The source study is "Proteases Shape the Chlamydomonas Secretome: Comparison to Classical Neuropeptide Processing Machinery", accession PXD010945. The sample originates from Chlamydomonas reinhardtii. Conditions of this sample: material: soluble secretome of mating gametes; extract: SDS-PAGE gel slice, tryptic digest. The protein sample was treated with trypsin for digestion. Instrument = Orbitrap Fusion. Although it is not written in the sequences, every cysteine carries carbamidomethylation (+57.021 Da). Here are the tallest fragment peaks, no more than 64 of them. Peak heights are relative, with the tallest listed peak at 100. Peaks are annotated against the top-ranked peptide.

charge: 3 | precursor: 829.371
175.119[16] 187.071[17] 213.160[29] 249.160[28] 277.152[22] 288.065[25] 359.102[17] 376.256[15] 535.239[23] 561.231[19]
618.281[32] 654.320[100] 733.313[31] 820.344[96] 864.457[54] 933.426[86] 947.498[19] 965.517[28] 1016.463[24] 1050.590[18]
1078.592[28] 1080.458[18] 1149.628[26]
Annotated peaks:
y(1)+ +R	175.12
y(5)+	618.28
y(6)+ +D	733.31
y(7)+ +S	820.34
y(8)+ +L	933.43
y(9)+ +M(ox)	1080.46
b(2)+ +YL	277.15
b(4)+ +EE	535.24
y(9)-CH4SO+	1016.46
a(2)+	249.16
int(DA)	187.07
Putative peptide: YLEELEDASNELM(ox)LSDDDNVR (90%)
Mods: oxidation on M13
Elemental formula: C102H160N26O44S
Calculated monoisotopic mass: 2485.0802 Da
Bonds covered: 8 of 20
Source protein: Prefoldin subunit 4 (CHLRE_16g671750v5, A0A2K3CVP3)
Position in protein: 41-61
Species: Chlamydomonas reinhardtii
Order not shown by the fragments: Y1-L2, L5-L12, D17-V20